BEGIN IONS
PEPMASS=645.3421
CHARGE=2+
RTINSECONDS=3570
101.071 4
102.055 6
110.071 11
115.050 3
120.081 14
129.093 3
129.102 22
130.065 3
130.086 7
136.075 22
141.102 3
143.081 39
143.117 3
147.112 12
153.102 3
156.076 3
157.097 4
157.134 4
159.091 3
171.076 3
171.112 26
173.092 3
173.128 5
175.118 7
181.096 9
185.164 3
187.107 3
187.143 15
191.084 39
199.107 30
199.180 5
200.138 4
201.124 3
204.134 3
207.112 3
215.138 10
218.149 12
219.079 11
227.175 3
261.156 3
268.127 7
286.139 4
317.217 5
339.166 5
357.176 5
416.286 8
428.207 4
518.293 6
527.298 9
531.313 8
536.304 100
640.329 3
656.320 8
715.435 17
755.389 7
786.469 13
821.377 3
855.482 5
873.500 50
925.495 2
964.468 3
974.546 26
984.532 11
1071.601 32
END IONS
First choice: SMPTSAALDVVAK (secure)
Theoretical neutral mass: 1288.6697 Da; Error: -0.0 ppm; Bond coverage: 10 of 12; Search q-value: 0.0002; Order not fixed by the main ion series: S1-M2, A7-L8
Peak labels:
ion	m/z
y11^2+	536.304
y9	873.500
int(AA)	143.081
a2	191.084
y11	1071.601
int(PT)	199.107
int(VA)	171.112
y10	974.546
y1-18	129.102
y7	715.435
y8	786.469
y2	218.149
y1	147.112
b2	219.079
y11-18^2+	527.298
int(PT-18)	181.096
y4	416.286
y5	531.313
int(PTS-18)	268.127
y1-17	130.086
int(PTSA)	357.176
y3	317.217
int(PTS)	286.139
y2-18	200.138
int(VA-28)	143.117
y2-17	201.124

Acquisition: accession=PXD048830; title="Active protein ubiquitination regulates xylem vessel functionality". This one is from Arabidopsis thaliana. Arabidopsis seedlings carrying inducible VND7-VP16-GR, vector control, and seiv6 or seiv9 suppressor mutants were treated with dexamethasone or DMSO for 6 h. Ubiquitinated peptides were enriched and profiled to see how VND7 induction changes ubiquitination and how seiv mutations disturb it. Urea lysis, filter-aided trypsin digestion, K-ε-GG immunoaffinity enrichment of ubiquitinated peptides, label-free; EASY-nLC 1200 C18 115 min gradient, Q Exactive Plus, data-dependent TOP15. Recorded for this sample: material: seedling; treatment: dexamethasone (DEX); dose: 10 uM; time: 6 h; medium: Murashige and Skoog medium; extract: ubiquitin remnant (K-ε-GG) peptide immunoprecipitation. The protein sample was treated with trypsin for digestion. Instrument = Q Exactive Plus; fragmentation = HCD.